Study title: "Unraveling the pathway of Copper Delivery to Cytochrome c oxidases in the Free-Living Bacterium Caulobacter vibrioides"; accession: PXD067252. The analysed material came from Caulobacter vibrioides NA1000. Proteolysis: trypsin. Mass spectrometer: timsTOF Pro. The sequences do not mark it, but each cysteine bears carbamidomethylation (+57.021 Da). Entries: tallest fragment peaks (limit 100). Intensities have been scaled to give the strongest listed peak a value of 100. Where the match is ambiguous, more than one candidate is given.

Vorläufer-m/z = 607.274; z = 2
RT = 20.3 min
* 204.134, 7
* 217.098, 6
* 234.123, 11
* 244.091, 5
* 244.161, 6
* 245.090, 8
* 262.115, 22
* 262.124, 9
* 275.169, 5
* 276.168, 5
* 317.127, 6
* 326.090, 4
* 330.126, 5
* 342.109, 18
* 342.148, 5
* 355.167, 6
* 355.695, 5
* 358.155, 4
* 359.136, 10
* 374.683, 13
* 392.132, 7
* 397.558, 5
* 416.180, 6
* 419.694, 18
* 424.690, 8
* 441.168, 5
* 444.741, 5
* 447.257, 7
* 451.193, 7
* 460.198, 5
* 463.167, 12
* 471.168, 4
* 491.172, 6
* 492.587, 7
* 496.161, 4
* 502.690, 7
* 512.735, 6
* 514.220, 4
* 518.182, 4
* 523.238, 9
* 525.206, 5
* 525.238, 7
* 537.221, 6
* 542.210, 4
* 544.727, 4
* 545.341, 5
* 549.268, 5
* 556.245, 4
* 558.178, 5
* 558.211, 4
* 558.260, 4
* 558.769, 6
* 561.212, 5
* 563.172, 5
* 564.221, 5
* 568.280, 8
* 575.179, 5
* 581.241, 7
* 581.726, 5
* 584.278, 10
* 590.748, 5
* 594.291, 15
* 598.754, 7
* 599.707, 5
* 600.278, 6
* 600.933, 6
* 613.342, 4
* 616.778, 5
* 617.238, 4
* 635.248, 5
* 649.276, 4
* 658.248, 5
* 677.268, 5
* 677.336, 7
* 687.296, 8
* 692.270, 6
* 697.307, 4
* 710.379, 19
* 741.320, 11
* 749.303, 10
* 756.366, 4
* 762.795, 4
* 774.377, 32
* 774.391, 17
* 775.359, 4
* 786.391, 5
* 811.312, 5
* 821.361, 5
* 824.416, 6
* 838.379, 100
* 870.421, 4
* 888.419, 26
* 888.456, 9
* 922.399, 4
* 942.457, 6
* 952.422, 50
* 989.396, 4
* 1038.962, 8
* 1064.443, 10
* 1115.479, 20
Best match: NFNPM[+15.9949]M[+15.9949]ATAGK (confident)
Molecular formula: C50H80N14O17S2
Monoisotopic mass: 1212.5267 Da
Protein match: Succinyl-CoA:3-ketoacid-coenzyme A transferase subunit A (CCNA_00206, A0A0H3C5D7)
Protein positions: 175-185
Protein's organism: Caulobacter vibrioides
Measured neutral mass: 1212.533 Da
Residues whose order the peaks leave open: N1-F2, A7-T8, G10-K11
Peaks accounted for: 204.134 y2+, 275.169 y3+, 447.257 y5+, 594.291 y6+, 741.320 y7+, 838.379 y8+, 419.694 y8++, 952.422 y9+, 262.115 b2+, 774.377 y8-CH4SO+, 821.361 y8-NH3+, 888.419 y9-CH4SO+, 245.090 b2-NH3+, 358.155 b3-H2O+, 359.136 b3-NH3+, 234.123 a2+, 598.754 precursor-NH3++, 392.132 internal PM[+15.9949]M[+15.9949], 463.167 internal PM[+15.9949]M[+15.9949]A, 635.248 internal PM[+15.9949]M[+15.9949]ATA